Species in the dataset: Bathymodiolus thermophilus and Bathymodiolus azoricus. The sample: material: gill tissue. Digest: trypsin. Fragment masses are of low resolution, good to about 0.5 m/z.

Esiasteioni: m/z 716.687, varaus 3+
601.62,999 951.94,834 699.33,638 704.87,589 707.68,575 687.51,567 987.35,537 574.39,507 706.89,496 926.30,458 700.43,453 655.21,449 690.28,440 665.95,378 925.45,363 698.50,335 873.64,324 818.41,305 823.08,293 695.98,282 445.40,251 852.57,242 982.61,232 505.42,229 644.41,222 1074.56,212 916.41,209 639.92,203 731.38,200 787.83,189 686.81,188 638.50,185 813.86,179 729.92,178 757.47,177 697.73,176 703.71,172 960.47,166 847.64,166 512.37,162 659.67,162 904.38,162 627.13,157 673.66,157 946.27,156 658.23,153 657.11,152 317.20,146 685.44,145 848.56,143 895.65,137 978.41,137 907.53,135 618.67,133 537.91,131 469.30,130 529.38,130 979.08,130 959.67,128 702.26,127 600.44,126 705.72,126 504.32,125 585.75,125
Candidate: IVQYWQQQNSGELEQAAR (99%)
Monoisotopic mass: 2147.0396 Da
Matched intensity: 35%
Measured neutral mass: 2147.039 Da
Order taken from the database: I1-Q3, Q7-N9, G11-E12
Assignments: 951.94 = b16^2, 687.51 = y6, 987.35 = b17^2, 574.39 = y5, 690.28 = b5, 665.95 = y12^2, 873.64 = y8, 818.41 = b6, 823.08 = y14^2, 445.40 = y4, 852.57 = b14^2, 1074.56 = y10 or b8, 731.38 = b12^2, 638.50 = b10^2, 729.92 = y13^2, 960.47 = y9, 904.38 = y15^2, 317.20 = y3, 504.32 = b4